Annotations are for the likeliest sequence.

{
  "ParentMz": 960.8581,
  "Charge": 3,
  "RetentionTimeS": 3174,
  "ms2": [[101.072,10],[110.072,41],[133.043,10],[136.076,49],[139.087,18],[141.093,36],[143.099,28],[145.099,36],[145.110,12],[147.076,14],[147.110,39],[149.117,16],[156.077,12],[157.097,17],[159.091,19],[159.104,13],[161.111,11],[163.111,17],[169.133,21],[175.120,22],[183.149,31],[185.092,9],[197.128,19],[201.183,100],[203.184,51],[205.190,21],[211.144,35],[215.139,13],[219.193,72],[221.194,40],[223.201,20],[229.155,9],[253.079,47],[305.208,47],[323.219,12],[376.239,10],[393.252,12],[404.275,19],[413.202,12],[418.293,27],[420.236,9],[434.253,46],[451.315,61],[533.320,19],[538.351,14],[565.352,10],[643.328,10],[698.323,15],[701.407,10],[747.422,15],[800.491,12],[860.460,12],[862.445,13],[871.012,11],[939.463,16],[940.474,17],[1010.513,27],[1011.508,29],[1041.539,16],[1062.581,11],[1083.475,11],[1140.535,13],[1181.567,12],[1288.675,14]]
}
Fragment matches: 451.315 [y1]; 136.076 [immonium Y]; 434.253 [b1]; 533.320 [b2]; 747.422 [b4]; 538.351 [y2]; 862.445 [b5]; 1140.535 [b7]; 800.491 [y4]; 860.460 [b9(2+)]; 871.012 [y9(2+)]; 1062.581 [y6]; 701.407 [y3]
Potential peptides: {"[+304.2054]-EVVDDYDK[+304.2054]FVFDVYSK[+304.2054]": "99%"}
Calculated monoisotopic mass: 2879.5361 Da | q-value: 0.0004 | Source protein: Projectin (C7M84_009914, A0A423T5F8) | Residues: 5513-5528 | Precursor neutral mass: 2879.552 Da | Order not fixed by the main ion series: V3-D4, Y6-D7, K8-F9, F11-D12

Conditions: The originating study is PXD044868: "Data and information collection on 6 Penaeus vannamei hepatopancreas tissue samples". The sample under study is from Penaeus vannamei. Recorded for this sample: material: hepatopancreas; treatment: white spot syndrome virus infection; time: 12 h post infection. Digestion was done with trypsin. Data were collected on Q Exactive HF.